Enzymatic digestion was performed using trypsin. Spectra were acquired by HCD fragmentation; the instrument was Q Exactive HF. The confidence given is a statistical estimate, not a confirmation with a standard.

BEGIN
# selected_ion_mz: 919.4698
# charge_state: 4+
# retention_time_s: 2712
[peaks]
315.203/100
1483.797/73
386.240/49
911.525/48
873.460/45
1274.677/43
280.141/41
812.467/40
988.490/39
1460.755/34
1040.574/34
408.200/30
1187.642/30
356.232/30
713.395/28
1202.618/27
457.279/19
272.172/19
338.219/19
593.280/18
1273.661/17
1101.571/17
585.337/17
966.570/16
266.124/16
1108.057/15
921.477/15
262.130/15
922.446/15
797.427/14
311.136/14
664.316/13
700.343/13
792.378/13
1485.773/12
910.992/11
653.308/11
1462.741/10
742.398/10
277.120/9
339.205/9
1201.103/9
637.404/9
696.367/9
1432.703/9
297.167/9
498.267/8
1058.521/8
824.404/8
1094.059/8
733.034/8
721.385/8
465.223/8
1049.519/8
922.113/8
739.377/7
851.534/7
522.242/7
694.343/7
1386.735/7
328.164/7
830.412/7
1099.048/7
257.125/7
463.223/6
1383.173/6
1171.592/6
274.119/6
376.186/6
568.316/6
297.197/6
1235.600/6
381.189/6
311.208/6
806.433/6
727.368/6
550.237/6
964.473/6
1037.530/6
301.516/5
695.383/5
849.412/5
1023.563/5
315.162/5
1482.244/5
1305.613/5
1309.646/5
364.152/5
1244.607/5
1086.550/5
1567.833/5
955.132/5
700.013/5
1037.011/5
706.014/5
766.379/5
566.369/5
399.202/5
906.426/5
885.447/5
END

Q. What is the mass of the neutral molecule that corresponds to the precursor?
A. 3673.850 Da, from (m/z − 1.00728) × 4.

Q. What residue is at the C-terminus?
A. The residue is alanine (A).

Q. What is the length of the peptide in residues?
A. It contains 38 residues.

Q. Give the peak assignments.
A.
ion	m/z
internal QQ	257.125
b3-H2O	262.130
internal HQ	266.124
internal WS	274.119
internal FE	277.120
b3	280.141
y3	315.203
internal QQA	328.164
internal SFE	364.152
internal FEV	376.186
y4	386.240
internal QQAA	399.202
b4	408.200
y5	457.279
internal SFEV	463.223
b5	465.223
b6	522.242
y6-NH3	568.316
y6	585.337
b7	593.280
b15 2+	653.308
b8	664.316
y7-NH3	696.367
b24 3+	706.014
y7	713.395
b9	792.378
y8	812.467
b20 2+	885.447
b11	906.426
y9	911.525
b29 3+	922.113
b29 3+ M+1	922.446
b30 3+	955.132
b22 2+	964.473
y10	1040.574
b24-H2O 2+	1049.519
b24 2+	1058.521
b25-H2O 2+	1099.048
b25 2+	1108.057
y11	1187.642
b26 2+	1201.103
b27-H2O 2+	1235.600
b27 2+	1244.607
y12	1274.677
b15	1305.613
b28-NH3 2+	1309.646
y13	1460.755

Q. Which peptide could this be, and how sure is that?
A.
1) AAHQGGAAQGGGGERPKPAATGSTVWSFEVVQQAAPKA [confident]

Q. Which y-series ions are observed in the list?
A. y3, y4, y5, y6, y7, y8, y9, y10, y11, y12 and y13.

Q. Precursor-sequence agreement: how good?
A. The theoretical m/z is 919.4660, which gives an error of +4.1 ppm.

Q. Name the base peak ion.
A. Peak m/z 315.203 -> y3: the last 3 residues (PKA), charge 1+.

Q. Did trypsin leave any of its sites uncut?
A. 1 missed, following K37.